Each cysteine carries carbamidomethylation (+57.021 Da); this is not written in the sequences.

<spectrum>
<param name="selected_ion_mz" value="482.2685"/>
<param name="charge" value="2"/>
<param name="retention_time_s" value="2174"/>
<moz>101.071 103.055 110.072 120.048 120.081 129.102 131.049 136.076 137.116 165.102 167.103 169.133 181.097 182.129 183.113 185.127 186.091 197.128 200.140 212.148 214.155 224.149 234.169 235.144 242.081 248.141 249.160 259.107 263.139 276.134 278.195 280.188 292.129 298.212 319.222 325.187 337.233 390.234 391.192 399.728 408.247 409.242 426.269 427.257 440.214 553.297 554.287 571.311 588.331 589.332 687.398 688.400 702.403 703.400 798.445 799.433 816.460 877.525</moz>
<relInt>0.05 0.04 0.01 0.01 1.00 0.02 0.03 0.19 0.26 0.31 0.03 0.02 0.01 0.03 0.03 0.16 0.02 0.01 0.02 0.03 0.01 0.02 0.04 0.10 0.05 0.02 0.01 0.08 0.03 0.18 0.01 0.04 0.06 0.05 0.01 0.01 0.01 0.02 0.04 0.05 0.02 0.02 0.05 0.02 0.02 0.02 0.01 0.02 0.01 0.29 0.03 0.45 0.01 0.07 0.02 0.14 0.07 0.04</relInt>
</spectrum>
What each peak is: 185.127 [y1 +R(+10.01)], 298.212 [y2 +L], 426.269 [y3 +Q], 589.332 [y4 +Y], 688.400 [y5 +V], 816.460 [y6 +Q], 276.134 [b2 +FQ], 409.242 [y3-NH3], 799.433 [y6-NH3], 259.107 [b2-NH3], 248.141 [a2], 235.144 [int(VY-CO)], 263.139 [int(VY)], 292.129 [int(YQ)], 101.071 [Imm-Q], 120.081 [Imm-F], 136.076 [Imm-Y]
Rank 1: FQVYQLR(+10.01)
Estimated confidence: 0.99
Chemical formula: C39[13C]6H68N8[15N]4O11; Monoisotopic mass: 962.5213 Da; Error: +1.2 ppm; Bonds covered: 6 of 6; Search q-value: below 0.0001; From protein: DNA-directed RNA polymerase I subunit RPA1 (POLR1A, O95602); Location: 1312-1318; Protein's organism: Homo sapiens; Observed mass: 962.522 Da; Order taken from the database: none

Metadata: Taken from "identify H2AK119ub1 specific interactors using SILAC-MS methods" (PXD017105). Sample species: Homo sapiens. Sample details: strain: HEK293T; material: nuclear extract pull-down; extract: mononucleosome pull-down, in-gel digest; bait: H2AK119ub1 mononucleosome and unmodified H2A mononucleosome mixed. Proteolysis was carried out with trypsin. Data were collected with HCD fragmentation on Q Exactive.